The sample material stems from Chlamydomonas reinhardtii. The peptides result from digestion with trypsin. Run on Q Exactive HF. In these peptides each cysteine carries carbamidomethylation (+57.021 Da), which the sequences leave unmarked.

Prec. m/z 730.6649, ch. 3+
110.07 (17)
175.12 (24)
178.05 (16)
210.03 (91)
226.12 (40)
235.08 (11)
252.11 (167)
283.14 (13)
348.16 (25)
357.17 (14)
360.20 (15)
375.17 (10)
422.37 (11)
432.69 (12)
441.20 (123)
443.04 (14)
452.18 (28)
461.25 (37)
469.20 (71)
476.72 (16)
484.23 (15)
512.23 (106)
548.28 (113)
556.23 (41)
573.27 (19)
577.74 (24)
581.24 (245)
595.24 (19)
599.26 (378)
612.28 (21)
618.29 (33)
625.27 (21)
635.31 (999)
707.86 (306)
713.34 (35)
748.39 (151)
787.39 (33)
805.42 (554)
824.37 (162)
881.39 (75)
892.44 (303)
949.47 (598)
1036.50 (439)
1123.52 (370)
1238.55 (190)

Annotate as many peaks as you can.
y1 175.12; y3 360.20; y4 461.25; y5 548.28; y6 635.31; y7 748.39; y8 805.42; y9 892.44; y10 949.47; y11 1036.50; y12 1123.52; y13 1238.55; b2 252.11; b4 512.23; b5 599.26; b7 824.37; b8 881.39; b8++ 441.20; b9++ 476.72; b11++ 577.74; y6-NH3 618.29; b2-NH3 235.08; b5-H2O 581.24; b8-NH3++ 432.69; a4 484.23; internal-PQ 226.12; internal-PQG 283.14; internal-PQGAD 469.20; internal-PQGADS 556.23; imm H 110.07

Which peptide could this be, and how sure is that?
- HNPYSPQGADSSGSGISSTNAR	0.99

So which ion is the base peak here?
Identity of m/z 635.31: y6 - the last 6 residues (SSTNAR), charge 1+.

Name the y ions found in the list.
y1, y3, y4, y5, y6, y7, y8, y9, y10, y11, y12 and y13.